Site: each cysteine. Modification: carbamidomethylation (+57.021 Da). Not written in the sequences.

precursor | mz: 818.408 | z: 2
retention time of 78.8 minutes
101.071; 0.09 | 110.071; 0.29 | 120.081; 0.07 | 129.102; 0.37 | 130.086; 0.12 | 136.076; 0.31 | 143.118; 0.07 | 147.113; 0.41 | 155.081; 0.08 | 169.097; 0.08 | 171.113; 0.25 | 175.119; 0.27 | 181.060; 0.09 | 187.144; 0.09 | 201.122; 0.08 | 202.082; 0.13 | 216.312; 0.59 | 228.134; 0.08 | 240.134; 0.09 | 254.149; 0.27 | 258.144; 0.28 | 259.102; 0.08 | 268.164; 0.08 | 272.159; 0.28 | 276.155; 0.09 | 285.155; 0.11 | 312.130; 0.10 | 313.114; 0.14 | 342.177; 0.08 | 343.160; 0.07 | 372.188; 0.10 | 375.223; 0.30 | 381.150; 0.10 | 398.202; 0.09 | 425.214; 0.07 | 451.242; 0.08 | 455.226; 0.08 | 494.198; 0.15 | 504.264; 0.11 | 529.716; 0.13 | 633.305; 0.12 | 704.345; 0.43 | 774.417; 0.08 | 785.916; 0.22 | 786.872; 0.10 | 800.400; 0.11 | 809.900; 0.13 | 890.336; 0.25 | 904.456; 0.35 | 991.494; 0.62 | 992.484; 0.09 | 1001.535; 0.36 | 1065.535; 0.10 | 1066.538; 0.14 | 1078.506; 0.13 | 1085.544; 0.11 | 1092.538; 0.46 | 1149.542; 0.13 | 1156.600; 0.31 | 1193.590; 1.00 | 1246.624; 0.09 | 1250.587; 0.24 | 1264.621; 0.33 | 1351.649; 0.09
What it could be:
1. IGNSATTSSIAEEVEK	secure, 99%
Modified residues: none
Molecular formula: C67H114N18O29
Share of listed intensity explained: 55%
Cleavages seen: 13 of 15
Measured neutral mass: 1634.801 Da
Termini: one end was not made by the enzyme
Peak assignments: 147.11: y1 +K, 276.16: y2 +E, 375.22: y3 +V, 504.26: y4 +E, 633.31: y5 +E, 704.35: y6 +A, 904.46: y8 +SI, 991.49: y9 +S, 1092.54: y10 +T, 1193.59: y11 +T, 1264.62: y12 +A, 1351.65: y13 +S, 171.11: b2 +IG, 285.16: b3 +N, 372.19: b4 +S, 129.10: y1-H2O, 130.09: y1-NH3, 258.14: y2-H2O, 800.40: y7-NH3, 1246.62: y12-H2O, 425.21: b5-H2O, 143.12: a2, 809.90: prec-NH3^2+, 201.12: int(SI), 202.08: int(NS), 254.15: int(SIA-H2O), 259.10: int(GNS), 272.16: int(SIA)

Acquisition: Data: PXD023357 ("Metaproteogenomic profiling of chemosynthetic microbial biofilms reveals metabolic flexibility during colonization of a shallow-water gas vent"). Sample details: organism: microbial mat metagenome (Epsilon- and Gammaproteobacteria); material: filamentous microbial biofilm; setting: shallow-water marine gas vent, about 3 m depth; extract: total protein, Laemmli buffer and urea, in-gel trypsin digest; method: label-free nanoLC-MS/MS, C18, Q Exactive HF, data-dependent acquisition. Protease for the digest: trypsin.